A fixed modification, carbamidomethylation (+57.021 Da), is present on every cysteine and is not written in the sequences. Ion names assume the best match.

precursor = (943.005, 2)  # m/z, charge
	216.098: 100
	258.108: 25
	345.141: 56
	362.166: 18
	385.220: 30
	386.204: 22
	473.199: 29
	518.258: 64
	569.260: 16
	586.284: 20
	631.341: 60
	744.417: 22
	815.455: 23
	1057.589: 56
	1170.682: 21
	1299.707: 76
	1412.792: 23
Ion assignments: 518.258 is y(4)+; 631.341 is y(5)+; 744.417 is y(6)+; 815.455 is y(7)+; 1057.589 is y(9)+; 1170.682 is y(10)+; 1299.707 is y(11)+; 1412.792 is y(12)+; 216.098 is b(2)+; 345.141 is b(3)+; 473.199 is b(4)+; 586.284 is b(5)+; 385.220 is y(3)-H2O+; 386.204 is y(3)-NH3+; 569.260 is b(5)-NH3+; 258.108 is internal EQ
Best hit: TNEQIELLEALLDQQK - 99%
Molecular formula: C81H137N21O30 | Monoisotopic mass: 1883.9840 Da | Matched intensity: 97% | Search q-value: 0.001 | Precursor neutral mass: 1883.995 Da | Order not shown by the fragments: T1-N2, L8-E9, D13-K16

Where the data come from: Cleavage enzyme: trypsin. Fragmentation = HCD.